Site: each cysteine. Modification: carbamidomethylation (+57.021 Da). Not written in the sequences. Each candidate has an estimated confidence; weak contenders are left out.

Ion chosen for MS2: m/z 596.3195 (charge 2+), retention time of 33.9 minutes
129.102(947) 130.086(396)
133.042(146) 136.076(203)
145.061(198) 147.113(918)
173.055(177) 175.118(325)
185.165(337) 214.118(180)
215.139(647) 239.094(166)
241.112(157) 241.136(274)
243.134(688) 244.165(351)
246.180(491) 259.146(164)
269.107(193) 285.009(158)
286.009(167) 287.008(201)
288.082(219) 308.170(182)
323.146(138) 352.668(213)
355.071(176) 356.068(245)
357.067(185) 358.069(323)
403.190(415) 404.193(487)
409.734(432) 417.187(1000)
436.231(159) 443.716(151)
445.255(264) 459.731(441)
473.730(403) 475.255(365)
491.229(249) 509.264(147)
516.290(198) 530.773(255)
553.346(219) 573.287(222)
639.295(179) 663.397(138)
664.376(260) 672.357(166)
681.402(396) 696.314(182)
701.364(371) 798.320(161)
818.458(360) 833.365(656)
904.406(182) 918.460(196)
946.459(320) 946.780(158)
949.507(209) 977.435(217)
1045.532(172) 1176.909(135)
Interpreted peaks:
147.113,y1 +K
246.180,y2 +V
553.346,y5 +GHL
681.402,y6 +Q
818.458,y7 +H
409.734,y7^2+
949.507,y8 +M
475.255,y8^2+
243.134,b2 +LE
639.295,b5 +MHQ
696.314,b6 +G
833.365,b7 +H
417.187,b7^2+
946.459,b8 +L
473.730,b8^2+
1045.532,b9 +V
129.102,y1-H2O
130.086,y1-NH3
664.376,y6-NH3
530.773,y9-H2O^2+
215.139,a2
918.460,a8
241.112,int(MH-CO)
269.107,int(MH)
308.170,int(GHL)
323.146,int(HQG)
436.231,int(QGHL)
Possible peptides:
1. LEMHQGHLVK (99%)
Error: +1.2 ppm
Intensity explained: 55%
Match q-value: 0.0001

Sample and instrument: Proteins were digested with trypsin. The spectra come from Q Exactive, and fragmentation was by HCD.